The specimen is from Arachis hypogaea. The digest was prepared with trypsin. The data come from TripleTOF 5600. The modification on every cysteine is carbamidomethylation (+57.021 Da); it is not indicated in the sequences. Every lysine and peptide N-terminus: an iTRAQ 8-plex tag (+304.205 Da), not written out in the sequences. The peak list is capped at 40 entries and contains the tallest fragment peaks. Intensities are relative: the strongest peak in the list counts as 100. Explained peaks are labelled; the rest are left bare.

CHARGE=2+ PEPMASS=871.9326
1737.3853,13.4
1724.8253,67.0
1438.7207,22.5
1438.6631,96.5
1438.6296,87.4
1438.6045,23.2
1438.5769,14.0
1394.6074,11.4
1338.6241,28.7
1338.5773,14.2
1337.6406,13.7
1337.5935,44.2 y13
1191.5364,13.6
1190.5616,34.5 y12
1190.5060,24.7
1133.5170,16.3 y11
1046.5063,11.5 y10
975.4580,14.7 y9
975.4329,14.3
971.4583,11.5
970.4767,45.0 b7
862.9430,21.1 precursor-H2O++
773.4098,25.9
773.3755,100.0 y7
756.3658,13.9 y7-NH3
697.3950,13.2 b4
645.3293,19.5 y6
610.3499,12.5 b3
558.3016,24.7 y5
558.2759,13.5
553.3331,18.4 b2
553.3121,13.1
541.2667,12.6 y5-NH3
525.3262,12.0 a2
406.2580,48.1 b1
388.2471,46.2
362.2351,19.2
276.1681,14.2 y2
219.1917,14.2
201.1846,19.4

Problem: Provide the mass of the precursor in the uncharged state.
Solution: Mass (neutral) 1741.851 Da, computed as (m/z − 1.00728) × 2.

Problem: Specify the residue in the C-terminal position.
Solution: R (arginine).

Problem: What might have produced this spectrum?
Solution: TFGSASDQSPANTR
Posterior probability: 99%

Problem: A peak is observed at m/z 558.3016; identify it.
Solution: Identity of m/z 558.3016: y5 - the last 5 residues (PANTR), charge 1+.

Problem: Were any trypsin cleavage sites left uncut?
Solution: None were missed.

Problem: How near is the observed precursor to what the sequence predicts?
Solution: The calculated m/z is 871.9342, so the error is -1.8 ppm.